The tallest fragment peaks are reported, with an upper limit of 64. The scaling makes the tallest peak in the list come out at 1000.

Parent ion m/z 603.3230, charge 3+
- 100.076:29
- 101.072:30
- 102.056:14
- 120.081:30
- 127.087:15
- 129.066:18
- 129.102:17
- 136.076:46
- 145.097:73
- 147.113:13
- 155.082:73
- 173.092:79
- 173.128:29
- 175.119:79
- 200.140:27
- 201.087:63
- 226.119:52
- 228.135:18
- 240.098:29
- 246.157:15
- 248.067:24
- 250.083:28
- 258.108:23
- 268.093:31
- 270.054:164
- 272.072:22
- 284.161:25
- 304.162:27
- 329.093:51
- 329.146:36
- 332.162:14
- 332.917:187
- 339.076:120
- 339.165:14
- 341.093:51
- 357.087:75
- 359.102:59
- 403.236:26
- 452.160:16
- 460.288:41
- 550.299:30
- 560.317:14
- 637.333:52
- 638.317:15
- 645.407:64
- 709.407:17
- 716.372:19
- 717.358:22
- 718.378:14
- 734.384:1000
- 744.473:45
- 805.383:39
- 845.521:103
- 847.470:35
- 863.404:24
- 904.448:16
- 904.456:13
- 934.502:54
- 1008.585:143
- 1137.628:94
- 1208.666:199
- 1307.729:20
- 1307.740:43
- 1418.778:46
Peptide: ATAEQVAEYTVK[Carbamidomethyl]TLAR - highly likely, 90%
Modifications: carbamidomethylation on K12
Monoisotopic mass: 1806.9476 Da
Precursor error: -0.2 ppm
Species: Trypanosoma brucei
Residues whose order the peaks leave open: A1-T2, A3-Q5, T13-L14
Fragment assignments: 101.072 = Q immonium, 102.056 = E immonium, 136.076 = Y immonium, 145.097 = a2, 155.082 = b2-H2O, 173.092 = b2, 175.119 = y1, 226.119 = b3-H2O, 246.157 = y2, 329.146 = AEQ internal, 460.288 = y4, 560.317 = y9-H2O++, 645.407 = y5, 744.473 = y6, 845.521 = y7, 1008.585 = y8, 1137.628 = y9, 1208.666 = y10, 1307.729 = y11, 1418.778 = y12-NH3

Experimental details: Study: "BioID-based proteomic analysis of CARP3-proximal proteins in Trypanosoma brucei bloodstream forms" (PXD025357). Sample species: Trypanosoma brucei. Recorded for this sample: material: cells; time: bloodstream form. Protease: trypsin. Data were collected on Q Exactive. Processing: isotope clusters collapsed and converted to charge 1; other peaks left as measured.